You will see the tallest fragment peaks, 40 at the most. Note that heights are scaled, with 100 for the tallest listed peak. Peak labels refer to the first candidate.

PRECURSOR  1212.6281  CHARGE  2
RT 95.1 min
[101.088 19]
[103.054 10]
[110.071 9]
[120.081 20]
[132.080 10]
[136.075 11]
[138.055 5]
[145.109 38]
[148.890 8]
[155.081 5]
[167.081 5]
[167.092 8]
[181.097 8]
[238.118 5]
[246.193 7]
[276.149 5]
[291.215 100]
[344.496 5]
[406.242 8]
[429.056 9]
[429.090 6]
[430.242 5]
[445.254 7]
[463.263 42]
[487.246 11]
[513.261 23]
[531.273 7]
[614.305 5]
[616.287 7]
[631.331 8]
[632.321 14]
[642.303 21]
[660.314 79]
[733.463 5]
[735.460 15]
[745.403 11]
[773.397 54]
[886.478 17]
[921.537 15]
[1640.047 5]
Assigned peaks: 291.215: y1+ +K[iTRAQ4plex], 406.242: y2+ +D, 463.263: y3+ +G, 735.460: y4+ +K[iTRAQ4plex], 921.537: y5+ +W, 276.149: b1+ +[iTRAQ4plex]-M, 531.273: b4+ +GPT, 660.314: b5+ +E, 773.397: b6+ +L, 886.478: b7+ +L, 445.254: y3-H2O+, 513.261: b4-H2O+, 642.303: b5-H2O+, 632.321: a5+, 745.403: a6+, 155.081: int. GP, 631.331: int. DWK[iTRAQ4plex]G, 145.109: whole tag
Match: [iTRAQ4plex]-MGPTELLIEMEDWK[iTRAQ4plex]GDK[iTRAQ4plex]
Probability: 0.99
Monoisotopic mass: 2423.2442 Da
Backbone bonds with an ion: 10 of 16
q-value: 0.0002
From protein: Fibrinogen beta chain (FGB, P02675)
Observed mass: 2423.242 Da

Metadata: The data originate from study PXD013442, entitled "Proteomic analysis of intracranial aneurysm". The origin of the sample is Homo sapiens. Sample conditions: material: brain vessel tissue; groups in itraq mix: control and three intracranial aneurysm subgroups (pooled). Proteolysis: trypsin. The instrument in this experiment was LTQ Orbitrap; ions were fragmented by HCD.